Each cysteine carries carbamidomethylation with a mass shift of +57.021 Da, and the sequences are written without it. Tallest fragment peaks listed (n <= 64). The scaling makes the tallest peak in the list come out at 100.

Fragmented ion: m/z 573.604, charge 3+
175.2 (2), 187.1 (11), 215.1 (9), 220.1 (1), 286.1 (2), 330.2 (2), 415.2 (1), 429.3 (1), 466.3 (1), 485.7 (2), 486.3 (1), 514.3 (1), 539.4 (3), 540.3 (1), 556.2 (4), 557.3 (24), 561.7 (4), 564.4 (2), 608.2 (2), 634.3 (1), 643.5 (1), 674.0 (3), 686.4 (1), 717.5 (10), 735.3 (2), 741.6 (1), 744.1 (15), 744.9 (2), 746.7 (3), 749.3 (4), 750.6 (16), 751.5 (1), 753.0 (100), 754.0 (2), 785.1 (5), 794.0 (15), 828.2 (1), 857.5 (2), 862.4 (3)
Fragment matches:
y6	749.3
y7	862.4
y11^2+	674.0
y12^2+	717.5
y13^2+	753.0
b2	215.1
b13^2+	750.6
b14^2+	794.0
y13-H2O^2+	744.1
b14-H2O^2+	785.1
a2	187.1
Assignment: DVASYHALLDREESN (99%)
Molecular formula: C72H111N21O28
Matched intensity: 73%
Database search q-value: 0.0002
Observed mass: 1717.790 Da

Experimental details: Taxonomy: Rattus norvegicus. Recorded for this sample: strain: Brown Norway; material: retina. The enzyme used for digestion was trypsin. Measurements were performed with LTQ Orbitrap Velos as the instrument. Expect fragment mass errors of up to 0.5 m/z.